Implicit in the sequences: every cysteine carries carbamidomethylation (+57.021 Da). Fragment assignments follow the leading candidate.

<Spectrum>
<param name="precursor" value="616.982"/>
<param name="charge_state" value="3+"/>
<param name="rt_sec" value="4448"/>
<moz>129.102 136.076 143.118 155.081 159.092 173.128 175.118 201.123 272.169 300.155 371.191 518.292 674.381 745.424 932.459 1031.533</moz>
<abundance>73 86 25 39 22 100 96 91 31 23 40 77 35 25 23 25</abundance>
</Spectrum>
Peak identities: {"175.118": "y1", "518.292": "y4", "674.381": "y6", "745.424": "y7", "155.081": "b2", "173.128": "int. VT-CO", "201.123": "int. VT", "136.076": "immonium Y"}
Best match: GPVTTGLGYEEAGVTLER - fairly high
Modifications: none | Chemical formula: C80H129N21O29 | Calculated mass: 1847.9265 Da | Bond coverage: 5 of 17 | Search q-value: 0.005

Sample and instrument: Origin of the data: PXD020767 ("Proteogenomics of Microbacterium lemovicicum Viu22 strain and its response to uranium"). Sampled organism(s): Microbacterium sp. LEw-1055. Conditions of this sample: strain: Viu22. The protease used was trypsin. Recorded on Q Exactive HF.